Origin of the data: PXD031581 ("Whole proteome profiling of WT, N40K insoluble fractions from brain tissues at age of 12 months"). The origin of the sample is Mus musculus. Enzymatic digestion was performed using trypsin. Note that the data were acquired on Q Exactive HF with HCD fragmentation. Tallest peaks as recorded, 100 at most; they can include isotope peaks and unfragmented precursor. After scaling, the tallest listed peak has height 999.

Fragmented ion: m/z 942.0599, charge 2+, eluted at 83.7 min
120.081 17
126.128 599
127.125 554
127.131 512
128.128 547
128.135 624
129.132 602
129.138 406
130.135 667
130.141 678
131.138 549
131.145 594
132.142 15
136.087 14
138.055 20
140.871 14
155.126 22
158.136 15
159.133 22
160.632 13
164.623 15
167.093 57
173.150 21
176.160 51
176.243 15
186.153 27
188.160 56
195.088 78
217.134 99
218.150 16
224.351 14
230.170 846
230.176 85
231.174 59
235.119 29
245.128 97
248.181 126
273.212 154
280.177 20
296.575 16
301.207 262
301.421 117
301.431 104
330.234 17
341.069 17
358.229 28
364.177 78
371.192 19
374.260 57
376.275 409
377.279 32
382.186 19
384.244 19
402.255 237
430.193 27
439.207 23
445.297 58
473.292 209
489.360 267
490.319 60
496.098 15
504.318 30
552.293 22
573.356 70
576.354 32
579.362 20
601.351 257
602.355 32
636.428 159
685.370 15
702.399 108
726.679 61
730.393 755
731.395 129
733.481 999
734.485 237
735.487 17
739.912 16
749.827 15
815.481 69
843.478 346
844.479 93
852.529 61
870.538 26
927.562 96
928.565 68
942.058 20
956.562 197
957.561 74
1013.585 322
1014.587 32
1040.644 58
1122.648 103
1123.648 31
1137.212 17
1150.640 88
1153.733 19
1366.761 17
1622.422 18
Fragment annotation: immonium F at 120.081 | reporter ion at 126.128 | reporter ion at 127.125 | reporter ion at 127.131 | reporter ion at 128.128 | reporter ion at 128.135 | reporter ion at 129.132 | reporter ion at 129.138 | reporter ion at 130.135 | reporter ion at 130.141 | reporter ion at 131.138 | reporter ion at 131.145 | reporter ion M+1 at 132.142 | GH-CO internal at 167.093 | GH internal at 195.088 | PF-CO internal at 217.134 | cleaved tag at 230.170 | cleaved tag M+1 at 231.174 | HP internal at 235.119 | PF internal at 245.128 | a_1 at 273.212 | b_1 at 301.207 | QEL internal at 371.192 | a_2 at 374.260 | y_1 at 376.275 | y_1 M+1 at 377.279 | HPF internal at 382.186 | b_2-H2O at 384.244 | b_2 at 402.255 | TAQE internal at 430.193 | GHPF internal at 439.207 | a_3 at 445.297 | b_3 at 473.292 | y_2 at 489.360 | a_4 at 573.356 | b_4 at 601.351 | b_4 M+1 at 602.355 | y_3 at 636.428 | a_5 at 702.399 | b_5 at 730.393 | b_5 M+1 at 731.395 | y_4 at 733.481 | y_4 M+1 at 734.485 | y_4 M+2 at 735.487 | a_6 at 815.481 | b_6 at 843.478 | b_6 M+1 at 844.479 | y_5 at 870.538 | y_6 at 927.562 | a_7 at 928.565 | p++ at 942.058 | b_7 at 956.562 | b_7 M+1 at 957.561 | b_8 at 1013.585 | b_8 M+1 at 1014.587 | y_7 at 1040.644 | a_9 at 1122.648 | a_9 M+1 at 1123.648 | b_9 at 1150.640 | y_8 at 1153.733
Assignment: (+229.16)-ATAQELLGHPFLK(+229.16)
Match confidence: confident, 99%
Not ruled out: none
Elemental formula: C82[13C]8H145N19[15N]2O22
Monoisotopic mass: 1882.1082 Da
Explained intensity: 91%
Cleavages seen: 12 of 12
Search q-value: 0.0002
Protein match: Serine/threonine-protein kinase PAK 5 (Pak5, Q8C015)
Location: 689-701